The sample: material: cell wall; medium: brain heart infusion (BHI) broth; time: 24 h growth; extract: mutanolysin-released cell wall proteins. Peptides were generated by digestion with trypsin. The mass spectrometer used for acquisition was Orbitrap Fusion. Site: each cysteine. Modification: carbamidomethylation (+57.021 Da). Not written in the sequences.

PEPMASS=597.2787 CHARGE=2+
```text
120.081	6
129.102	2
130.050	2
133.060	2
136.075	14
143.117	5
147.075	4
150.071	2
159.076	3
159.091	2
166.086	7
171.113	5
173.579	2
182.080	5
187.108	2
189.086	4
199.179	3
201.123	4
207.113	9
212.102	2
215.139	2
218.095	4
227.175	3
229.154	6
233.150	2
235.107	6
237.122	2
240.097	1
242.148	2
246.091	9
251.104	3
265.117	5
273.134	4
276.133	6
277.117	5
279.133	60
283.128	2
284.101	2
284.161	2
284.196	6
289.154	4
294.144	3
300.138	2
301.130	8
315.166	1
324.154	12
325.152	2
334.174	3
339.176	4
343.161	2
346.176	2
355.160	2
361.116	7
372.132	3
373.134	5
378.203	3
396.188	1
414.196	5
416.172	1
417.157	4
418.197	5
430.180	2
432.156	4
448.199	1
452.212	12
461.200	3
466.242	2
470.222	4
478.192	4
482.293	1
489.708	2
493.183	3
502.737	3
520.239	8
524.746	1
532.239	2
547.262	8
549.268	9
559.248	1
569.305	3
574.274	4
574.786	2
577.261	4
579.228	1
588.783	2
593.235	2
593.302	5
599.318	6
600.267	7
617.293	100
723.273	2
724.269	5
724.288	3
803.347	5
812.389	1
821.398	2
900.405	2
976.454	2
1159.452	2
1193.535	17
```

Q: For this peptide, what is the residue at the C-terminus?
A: F (phenylalanine).

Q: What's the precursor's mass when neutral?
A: 1192.543 Da; that is (m/z − 1.00728) times 2.

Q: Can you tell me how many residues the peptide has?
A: Peptide length = 11 residues.

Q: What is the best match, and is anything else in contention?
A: AYEGGVPPEQF
P(correct): 99%

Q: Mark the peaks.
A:
  120.081 F immonium
  136.075 Y immonium
  166.086 y(1)
  207.113 a(2)
  235.107 b(2)
  276.133 y(2)-H2O
  277.117 y(2)-NH3
  294.144 y(2)
  324.154 int. PPE
  343.161 int. EGGV
  355.160 int. PEQ
  452.212 int. PPEQ
  478.192 b(5)
  520.239 y(4)
  549.268 a(6)
  559.248 b(6)-H2O
  577.261 b(6)
  600.267 y(5)-NH3
  617.293 y(5)
  812.389 y(8)-H2O
  900.405 b(9)